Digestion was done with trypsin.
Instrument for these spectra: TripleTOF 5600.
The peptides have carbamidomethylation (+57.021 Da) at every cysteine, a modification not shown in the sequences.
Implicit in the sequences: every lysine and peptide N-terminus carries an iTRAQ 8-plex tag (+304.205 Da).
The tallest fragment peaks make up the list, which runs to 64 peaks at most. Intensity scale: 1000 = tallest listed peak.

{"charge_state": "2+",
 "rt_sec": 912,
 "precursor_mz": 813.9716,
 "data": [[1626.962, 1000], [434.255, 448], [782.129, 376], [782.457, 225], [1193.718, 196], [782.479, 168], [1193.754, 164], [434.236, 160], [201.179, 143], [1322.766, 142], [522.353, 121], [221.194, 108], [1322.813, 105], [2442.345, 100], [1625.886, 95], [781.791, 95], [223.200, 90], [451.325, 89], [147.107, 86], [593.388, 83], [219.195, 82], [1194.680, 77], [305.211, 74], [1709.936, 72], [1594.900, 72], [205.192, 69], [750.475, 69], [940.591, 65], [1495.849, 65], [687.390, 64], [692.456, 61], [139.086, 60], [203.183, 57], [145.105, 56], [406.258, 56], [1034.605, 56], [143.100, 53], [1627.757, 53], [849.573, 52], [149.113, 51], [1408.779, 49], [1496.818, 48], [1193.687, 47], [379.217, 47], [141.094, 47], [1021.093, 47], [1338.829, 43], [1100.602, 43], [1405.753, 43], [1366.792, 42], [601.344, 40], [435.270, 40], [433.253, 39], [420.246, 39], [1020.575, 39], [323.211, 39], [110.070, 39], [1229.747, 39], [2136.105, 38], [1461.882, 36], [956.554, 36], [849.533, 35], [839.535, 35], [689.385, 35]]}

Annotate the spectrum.
y1 +K: 451.325
y2 +A: 522.353
y3 +A: 593.388
y4 +V: 692.456
y5 +F: 839.535
y6 +T: 940.591
y9 +PGV: 1193.718
b1 +E: 434.255
b4 +PGV: 687.390
a1: 406.258
precursor: 1626.962
whole tag: 305.211

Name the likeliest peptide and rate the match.
#1 EPGVTFVAAK: almost certain, 99%